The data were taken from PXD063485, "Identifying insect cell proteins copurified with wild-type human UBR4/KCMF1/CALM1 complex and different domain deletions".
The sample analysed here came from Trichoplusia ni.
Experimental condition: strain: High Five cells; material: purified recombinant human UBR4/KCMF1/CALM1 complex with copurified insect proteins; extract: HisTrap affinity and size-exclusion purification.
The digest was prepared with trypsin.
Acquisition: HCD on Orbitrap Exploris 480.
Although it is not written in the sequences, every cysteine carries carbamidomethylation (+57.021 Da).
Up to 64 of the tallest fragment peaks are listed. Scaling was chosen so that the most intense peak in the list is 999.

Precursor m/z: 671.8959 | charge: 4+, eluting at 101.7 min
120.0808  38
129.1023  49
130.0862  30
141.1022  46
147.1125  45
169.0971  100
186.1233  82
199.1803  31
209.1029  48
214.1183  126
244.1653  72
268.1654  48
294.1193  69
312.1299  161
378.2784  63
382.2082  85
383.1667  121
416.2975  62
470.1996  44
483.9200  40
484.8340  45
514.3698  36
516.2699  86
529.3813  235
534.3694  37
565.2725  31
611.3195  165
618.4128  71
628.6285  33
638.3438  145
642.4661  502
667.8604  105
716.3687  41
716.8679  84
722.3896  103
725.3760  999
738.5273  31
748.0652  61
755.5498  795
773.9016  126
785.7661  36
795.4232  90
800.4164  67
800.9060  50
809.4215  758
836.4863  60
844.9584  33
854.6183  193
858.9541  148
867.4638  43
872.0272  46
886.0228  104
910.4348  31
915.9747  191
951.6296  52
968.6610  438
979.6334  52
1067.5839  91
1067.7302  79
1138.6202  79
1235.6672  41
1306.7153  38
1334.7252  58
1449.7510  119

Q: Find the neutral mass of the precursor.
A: By the relation M = (m/z − 1.00728) × 4, M is 2683.554 Da.

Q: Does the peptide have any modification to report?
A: The answer is no.

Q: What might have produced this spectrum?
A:
1. SSHASLNGRPTLLDPAVNVLILRLK (99%)

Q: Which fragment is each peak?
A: {"y(1)": 147.1125, "y(3)": 416.2975, "y(4)": 529.3813, "y(5)": 642.4661, "y(6)": 755.5498, "y(6) 2+": 378.2784, "y(7)": 854.6183, "y(8)": 968.6610, "y(8) 2+": 484.8340, "y(9)": 1067.7302, "y(9) 2+": 534.3694, "y(11) 2+": 618.4128, "b(3)": 312.1299, "b(4)": 383.1667, "b(5)": 470.1996, "b(12) 2+": 611.3195, "b(13)": 1334.7252, "b(13) 2+": 667.8604, "b(14)": 1449.7510, "b(14) 2+": 725.3760, "b(14) 3+": 483.9200, "b(15) 2+": 773.9016, "b(15) 3+": 516.2699, "b(16) 2+": 809.4215, "b(17) 2+": 858.9541, "b(18) 2+": 915.9747, "y(1)-H2O": 129.1023, "y(1)-NH3": 130.0862, "y(6)-NH3": 738.5273, "y(8)-NH3": 951.6296, "b(3)-H2O": 294.1193, "b(6)-H2O": 565.2725, "b(14)-H2O 2+": 716.3687, "b(14)-NH3 2+": 716.8679, "b(16)-H2O 2+": 800.4164, "b(16)-NH3 2+": 800.9060, "a(13)": 1306.7153, "internal-PA-CO": 141.1022, "internal-PA": 169.0971, "internal-VN-CO": 186.1233, "internal-HA": 209.1029, "internal-VN": 214.1183, "internal-PAV": 268.1654, "internal-PAVN": 382.2082}

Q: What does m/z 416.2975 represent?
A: For m/z 416.2975, the assignment is y(3): the last 3 residues (RLK), charge 1+.

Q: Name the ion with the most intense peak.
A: That's b(14) 2+ at m/z 725.3760, in other words the first 14 residues (SSHASLNGRPTLLD), charge 2+.